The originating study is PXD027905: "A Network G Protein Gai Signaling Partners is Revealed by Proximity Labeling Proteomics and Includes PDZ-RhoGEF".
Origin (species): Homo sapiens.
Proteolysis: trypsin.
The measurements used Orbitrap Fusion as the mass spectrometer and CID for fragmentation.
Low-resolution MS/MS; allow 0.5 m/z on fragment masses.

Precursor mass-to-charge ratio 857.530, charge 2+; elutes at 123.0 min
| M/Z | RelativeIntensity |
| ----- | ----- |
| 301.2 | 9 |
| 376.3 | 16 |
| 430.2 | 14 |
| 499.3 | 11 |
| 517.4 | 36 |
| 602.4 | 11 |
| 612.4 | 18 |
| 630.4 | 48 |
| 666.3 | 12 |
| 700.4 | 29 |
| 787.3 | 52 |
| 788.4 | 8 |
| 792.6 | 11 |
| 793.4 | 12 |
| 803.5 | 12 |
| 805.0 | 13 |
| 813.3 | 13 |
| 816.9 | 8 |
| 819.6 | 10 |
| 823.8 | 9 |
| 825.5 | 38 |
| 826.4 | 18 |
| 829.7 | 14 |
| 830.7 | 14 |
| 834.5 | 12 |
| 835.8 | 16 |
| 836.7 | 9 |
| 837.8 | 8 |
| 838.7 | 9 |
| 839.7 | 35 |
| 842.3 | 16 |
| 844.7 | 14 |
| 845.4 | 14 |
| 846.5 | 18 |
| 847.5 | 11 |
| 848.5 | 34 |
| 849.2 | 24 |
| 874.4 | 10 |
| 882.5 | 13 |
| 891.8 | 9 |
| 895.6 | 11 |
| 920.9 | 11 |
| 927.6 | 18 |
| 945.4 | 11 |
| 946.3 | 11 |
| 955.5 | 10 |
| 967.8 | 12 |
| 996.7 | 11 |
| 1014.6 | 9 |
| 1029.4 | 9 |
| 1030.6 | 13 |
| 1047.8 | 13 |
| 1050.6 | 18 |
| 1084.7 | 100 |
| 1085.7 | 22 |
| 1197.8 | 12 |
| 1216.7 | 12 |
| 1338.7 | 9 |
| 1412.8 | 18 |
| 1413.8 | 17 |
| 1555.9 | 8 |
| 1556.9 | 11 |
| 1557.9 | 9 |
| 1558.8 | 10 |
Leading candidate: [TMT6plex]-TVSLPLSSPNIK[TMT6plex] 0.99
PTMs: a TMT 6/10/11-plex tag on the N-terminus and a TMT 6/10/11-plex tag on K12; Share of listed intensity explained: 38%; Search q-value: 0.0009; Protein match: Ankyrin repeat and KH domain-containing protein 1 (ANKHD1, Q8IWZ3); Position in protein: 1663-1674; Precursor neutral mass: 1713.045 Da; Stretches of unproven order: T1-V2, P5-L6, P9-I11
Ion assignments:
ion	m/z
y1	376.3
b2	430.2
b3-H2O	499.3
b3	517.4
a4	602.4
b4-H2O	612.4
b4	630.4
y4	700.4
parent-H2O^2+	848.5
y6	874.4
b7	927.6
b8-H2O	996.7
b8	1014.6
y8	1084.7
y8 M+1	1085.7
y9	1197.8
b11	1338.7